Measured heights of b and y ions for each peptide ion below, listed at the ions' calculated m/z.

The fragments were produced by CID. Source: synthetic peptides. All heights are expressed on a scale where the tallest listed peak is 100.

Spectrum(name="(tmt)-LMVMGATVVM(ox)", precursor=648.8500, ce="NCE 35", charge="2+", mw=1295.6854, mz_array=[265.122, 343.254, 364.190, 465.238, 474.295, 536.275, 573.363, 593.296, 704.404, 724.337, 761.425, 823.405, 832.462, 933.510, 954.446, 1032.578, 1131.647], intensity_array=[57, 5, 9, 20, 3, 2, 11, 9, 9, 8, 2, 2, 27, 21, 3, 100, 68], annotation=["y2", "b1", "y3", "y4", "b2", "y5", "b3", "y6", "b4", "y7", "b5", "y8", "b6", "b7", "y9", "b8", "b9"])

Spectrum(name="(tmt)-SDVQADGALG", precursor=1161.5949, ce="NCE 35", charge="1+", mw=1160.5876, mz_array=[432.229, 503.246, 531.298, 631.305, 659.356, 730.393, 845.420, 902.442, 973.479, 1086.563], intensity_array=[16, 1, 9, 3, 20, 14, 100, 18, 59, 73], annotation=["b2", "y6", "b3", "y7", "b4", "b5", "b6", "b7", "b8", "b9"])

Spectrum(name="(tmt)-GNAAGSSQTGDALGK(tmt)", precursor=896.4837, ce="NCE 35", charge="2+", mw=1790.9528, mz_array=[287.192, 376.276, 401.235, 433.297, 472.272, 543.309, 546.381, 600.330, 617.418, 660.852, 687.362, 732.445, 774.394, 789.467, 890.514, 902.453, 1003.501, 1018.573, 1060.522, 1105.605, 1175.549, 1192.637, 1246.586, 1249.659, 1320.696, 1359.670, 1391.733, 1416.692, 1505.776], intensity_array=[2, 8, 13, 25, 15, 18, 11, 9, 100, 1, 12, 6, 8, 15, 5, 7, 9, 4, 4, 13, 91, 8, 13, 24, 14, 17, 6, 7, 2], annotation=["b1", "y1", "b2", "y2", "b3", "b4", "y3", "b5", "y4", "y12(2+)", "b6", "y5", "b7", "y6", "y7", "b8", "b9", "y8", "b10", "y9", "b11", "y10", "b12", "y11", "y12", "b13", "y13", "b14", "y14"])

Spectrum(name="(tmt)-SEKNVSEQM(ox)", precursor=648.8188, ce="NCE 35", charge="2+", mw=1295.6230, mz_array=[294.112, 423.154, 490.721, 502.267, 510.186, 566.296, 574.340, 609.255, 688.383, 723.298, 787.451, 874.483, 1003.526, 1131.584], intensity_array=[25, 6, 2, 8, 40, 100, 19, 21, 8, 10, 77, 33, 67, 29], annotation=["y2", "y3", "y8(2+)", "b7(2+)", "y4", "b8(2+)", "b3", "y5", "b4", "y6", "b5", "b6", "b7", "b8"])

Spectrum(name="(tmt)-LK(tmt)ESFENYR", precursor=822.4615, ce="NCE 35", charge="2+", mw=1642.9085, mz_array=[338.182, 343.254, 452.225, 458.797, 532.331, 581.268, 596.853, 651.338, 653.874, 700.512, 728.336, 735.406, 815.368, 829.555, 916.587, 944.411, 1063.655, 1192.698, 1301.669, 1306.741, 1469.804], intensity_array=[7, 8, 56, 3, 7, 7, 27, 23, 100, 34, 14, 73, 37, 34, 9, 22, 13, 62, 21, 22, 33], annotation=["y2", "b1", "y3", "b4(2+)", "b5(2+)", "y4", "b6(2+)", "y8(2+)", "b7(2+)", "b2", "y5", "b8(2+)", "y6", "b3", "b4", "y7", "b5", "b6", "y8", "b7", "b8"])

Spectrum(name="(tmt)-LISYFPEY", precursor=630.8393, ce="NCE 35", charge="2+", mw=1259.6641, mz_array=[182.081, 408.177, 456.338, 543.370, 555.245, 706.434, 805.340, 853.502, 1079.597], intensity_array=[1, 69, 3, 2, 7, 9, 2, 100, 9], annotation=["y1", "y3", "b2", "b3", "y4", "b4", "y6", "b5", "b7"])

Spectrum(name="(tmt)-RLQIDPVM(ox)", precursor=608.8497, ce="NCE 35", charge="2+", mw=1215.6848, mz_array=[265.122, 362.174, 428.266, 477.201, 499.355, 526.327, 590.285, 627.414, 740.498, 855.525, 1051.646], intensity_array=[2, 21, 100, 4, 1, 14, 2, 1, 2, 49, 4], annotation=["y2", "y3", "b5(2+)", "y4", "b2", "b7(2+)", "y5", "b3", "b4", "b5", "b7"])

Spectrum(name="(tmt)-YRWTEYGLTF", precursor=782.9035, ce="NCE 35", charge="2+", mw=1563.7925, mz_array=[267.134, 393.234, 437.239, 483.256, 549.335, 564.787, 586.790, 593.298, 600.303, 649.840, 700.364, 729.345, 735.414, 830.393, 836.462, 965.504, 1016.472, 1128.568, 1172.573, 1185.589, 1298.673, 1399.721], intensity_array=[8, 3, 1, 20, 5, 14, 2, 21, 3, 80, 100, 3, 5, 1, 3, 12, 1, 7, 3, 12, 19, 2], annotation=["y2", "b1", "y4", "b5(2+)", "b2", "b6(2+)", "y9(2+)", "b7(2+)", "y5", "b8(2+)", "b9(2+)", "y6", "b3", "y7", "b4", "b5", "y8", "b6", "y9", "b7", "b8", "b9"])

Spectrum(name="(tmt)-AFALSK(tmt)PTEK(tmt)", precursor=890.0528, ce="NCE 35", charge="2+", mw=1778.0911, mz_array=[301.207, 376.276, 448.276, 505.318, 519.313, 530.842, 538.847, 574.358, 606.366, 630.900, 632.397, 637.897, 666.419, 702.419, 703.419, 719.429, 739.953, 1060.677, 1076.687, 1147.709, 1173.740, 1260.793, 1274.787, 1331.830, 1403.830, 1478.898], intensity_array=[9, 32, 22, 6, 30, 6, 7, 9, 2, 11, 27, 3, 8, 27, 100, 13, 28, 20, 53, 40, 1, 17, 3, 15, 20, 12], annotation=["b1", "y1", "b2", "y2", "b3", "y5(2+)", "b6(2+)", "y6(2+)", "y3", "y7(2+)", "b4", "b8(2+)", "y8(2+)", "b9(2+)", "y4", "b5", "y9(2+)", "y5", "b6", "y6", "b7", "y7", "b8", "y8", "b9", "y9"])

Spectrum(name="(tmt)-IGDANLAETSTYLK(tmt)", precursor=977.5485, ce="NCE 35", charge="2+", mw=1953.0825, mz_array=[343.254, 400.276, 489.360, 515.303, 586.340, 700.383, 1254.714, 1368.757, 1439.794, 1465.737, 1611.843], intensity_array=[9, 27, 27, 100, 18, 27, 18, 18, 82, 18, 18], annotation=["b1", "b2", "y2", "b3", "b4", "b5", "y9", "y10", "y11", "b12", "y13"])

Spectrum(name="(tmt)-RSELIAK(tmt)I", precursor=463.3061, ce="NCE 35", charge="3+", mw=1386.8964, mz_array=[193.639, 237.155, 245.184, 301.677, 337.244, 358.219, 386.271, 393.786, 414.761, 450.279, 489.360, 501.823, 560.397, 602.346, 628.908, 673.481, 715.430, 786.565, 828.514, 899.551, 915.608], intensity_array=[7, 7, 7, 72, 5, 40, 21, 9, 49, 40, 91, 2, 100, 44, 28, 26, 16, 21, 7, 5, 2], annotation=["b1(2+)", "b2(2+)", "y2(2+)", "b3(2+)", "y4(2+)", "b4(2+)", "b1", "y5(2+)", "b5(2+)", "b6(2+)", "y2", "y7(2+)", "y3", "b3", "b7(2+)", "y4", "b4", "y5", "b5", "b6", "y6"])

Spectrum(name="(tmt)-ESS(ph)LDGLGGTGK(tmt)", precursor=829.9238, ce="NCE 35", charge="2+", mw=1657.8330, mz_array=[359.213, 376.276, 433.297, 446.245, 467.264, 523.806, 534.345, 591.366, 613.243, 648.388, 650.821, 726.327, 761.472, 818.493, 841.354, 898.376, 933.520, 1011.460, 1046.604, 1068.481, 1125.503, 1226.550, 1283.572, 1300.635], intensity_array=[15, 28, 17, 14, 2, 2, 9, 24, 3, 46, 2, 18, 23, 100, 44, 10, 23, 25, 28, 12, 4, 2, 7, 10], annotation=["b1", "y1", "y2", "b2", "y8(2+)", "y9(2+)", "y3", "y4", "b3", "y5", "y11(2+)", "b4", "y6", "y7", "b5", "b6", "y8", "b7", "y9", "b8", "b9", "b10", "b11", "y11"])